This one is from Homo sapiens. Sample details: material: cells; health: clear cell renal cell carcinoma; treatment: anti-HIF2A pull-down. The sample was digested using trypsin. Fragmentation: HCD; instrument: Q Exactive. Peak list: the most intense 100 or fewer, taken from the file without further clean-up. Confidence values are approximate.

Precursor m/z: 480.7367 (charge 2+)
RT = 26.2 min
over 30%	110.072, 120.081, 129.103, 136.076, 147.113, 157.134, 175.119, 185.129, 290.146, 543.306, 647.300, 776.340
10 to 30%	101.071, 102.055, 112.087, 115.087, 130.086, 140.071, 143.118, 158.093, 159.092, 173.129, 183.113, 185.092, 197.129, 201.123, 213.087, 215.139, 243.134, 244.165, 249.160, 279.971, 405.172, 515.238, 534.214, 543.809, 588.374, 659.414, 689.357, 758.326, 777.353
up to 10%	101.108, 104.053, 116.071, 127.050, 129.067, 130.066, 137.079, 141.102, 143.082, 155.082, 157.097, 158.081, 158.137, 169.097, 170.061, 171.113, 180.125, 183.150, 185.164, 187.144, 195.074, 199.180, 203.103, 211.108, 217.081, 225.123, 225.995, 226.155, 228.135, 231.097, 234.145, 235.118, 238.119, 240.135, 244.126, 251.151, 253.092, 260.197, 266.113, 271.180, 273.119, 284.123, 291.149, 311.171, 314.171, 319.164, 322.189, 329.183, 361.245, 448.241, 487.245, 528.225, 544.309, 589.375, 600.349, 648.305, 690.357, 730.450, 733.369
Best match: ALELEN[Deamidated]DR
ID confidence: confident
Modified residues: deamidation on N6; Chemical formula: C39H65N11O17; Calculated monoisotopic mass: 959.4560 Da; Precursor error: +3.0 ppm; Intensity explained: 31%; Source protein: Lamin-B2 (LMNB2, Q03252); Protein positions: 66-73; Species: Homo sapiens; Neutral mass: 959.459 Da
Annotation:
175.119: y1
290.146: y2
405.172: y3
534.214: y4
647.300: y5
776.340: y6
185.129: b2
314.171: b3
158.093: y1-NH3
273.119: y2-NH3
758.326: y6-H2O
157.134: a2
102.055: immonium E
112.087: immonium R-NH3
158.137: a2 isotope
291.149: y2 isotope
648.305: y5 isotope